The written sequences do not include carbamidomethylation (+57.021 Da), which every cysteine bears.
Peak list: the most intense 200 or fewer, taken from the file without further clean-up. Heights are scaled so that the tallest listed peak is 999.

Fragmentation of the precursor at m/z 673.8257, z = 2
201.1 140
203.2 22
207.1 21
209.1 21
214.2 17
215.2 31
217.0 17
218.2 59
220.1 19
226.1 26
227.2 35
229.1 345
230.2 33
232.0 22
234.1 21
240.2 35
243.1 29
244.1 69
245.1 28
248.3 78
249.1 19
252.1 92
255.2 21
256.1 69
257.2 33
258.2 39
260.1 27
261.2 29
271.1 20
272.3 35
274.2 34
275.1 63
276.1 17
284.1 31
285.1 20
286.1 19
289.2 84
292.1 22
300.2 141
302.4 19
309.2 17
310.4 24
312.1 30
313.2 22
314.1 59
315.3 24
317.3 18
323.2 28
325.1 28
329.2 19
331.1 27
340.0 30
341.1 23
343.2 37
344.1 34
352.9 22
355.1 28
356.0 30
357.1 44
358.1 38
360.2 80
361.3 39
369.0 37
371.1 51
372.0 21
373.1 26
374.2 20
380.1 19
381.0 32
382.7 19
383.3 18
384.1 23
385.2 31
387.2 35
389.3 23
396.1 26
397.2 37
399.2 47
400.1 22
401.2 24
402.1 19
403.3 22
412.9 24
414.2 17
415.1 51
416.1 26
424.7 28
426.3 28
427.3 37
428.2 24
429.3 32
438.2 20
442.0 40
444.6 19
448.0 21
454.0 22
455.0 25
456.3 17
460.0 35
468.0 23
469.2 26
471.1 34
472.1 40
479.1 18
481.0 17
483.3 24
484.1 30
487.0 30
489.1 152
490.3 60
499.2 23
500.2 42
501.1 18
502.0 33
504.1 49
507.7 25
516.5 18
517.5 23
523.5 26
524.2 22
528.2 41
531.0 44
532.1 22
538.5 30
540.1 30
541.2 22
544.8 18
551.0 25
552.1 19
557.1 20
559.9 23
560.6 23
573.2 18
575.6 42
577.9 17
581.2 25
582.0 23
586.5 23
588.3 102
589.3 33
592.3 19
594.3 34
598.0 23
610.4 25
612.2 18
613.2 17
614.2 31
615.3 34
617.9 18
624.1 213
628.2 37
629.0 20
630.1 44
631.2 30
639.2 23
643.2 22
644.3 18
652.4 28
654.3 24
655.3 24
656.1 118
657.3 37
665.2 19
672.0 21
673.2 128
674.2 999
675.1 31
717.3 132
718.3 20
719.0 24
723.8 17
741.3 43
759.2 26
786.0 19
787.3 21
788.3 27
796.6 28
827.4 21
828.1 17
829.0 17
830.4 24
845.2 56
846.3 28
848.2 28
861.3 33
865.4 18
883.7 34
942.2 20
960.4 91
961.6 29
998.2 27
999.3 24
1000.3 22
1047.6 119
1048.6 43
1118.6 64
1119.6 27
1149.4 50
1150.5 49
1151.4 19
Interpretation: LDASDQEVEAAAK
Confidence: confident
PTMs: none | Elemental formula: C55H91N15O24 | Theoretical neutral mass: 1345.6361 Da | Mass error: +0.5 ppm | Share of listed intensity explained: 24% | From protein: Uncharacterized ABC transporter ATP-binding protein YfiC (yfiC, P54719) | Observed mass: 1345.637 Da | Order not fixed by the main ion series: L1-D2, A12-K13
Fragment ions:
  218.2 y2
  289.2 y3
  360.2 y4
  489.1 y5
  588.3 y6
  717.3 y7
  845.2 y8
  960.4 y9
  1047.6 y10
  1118.6 y11
  229.1 b2
  300.2 b3
  387.2 b4
  630.1 b6
  369.0 b4-H2O
  484.1 b5-H2O
  741.3 b7-H2O
  201.1 a2
  490.3 y5 isotope
  589.3 y6 isotope
  718.3 y7 isotope
  846.3 y8 isotope
  961.6 y9 isotope
  1048.6 y10 isotope
  1119.6 y11 isotope

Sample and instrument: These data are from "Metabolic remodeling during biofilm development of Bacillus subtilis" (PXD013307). Material from Bacillus subtilis subsp. subtilis NCIB 3610 = ATCC 6051 = DSM 10 was analysed. Recorded for this sample: strain: NCIB 3610; material: pellicle biofilm cells; time: 28 h. The sample was digested using trypsin. The fragments were produced by HCD. Low-resolution MS/MS; allow 0.5 m/z on fragment masses.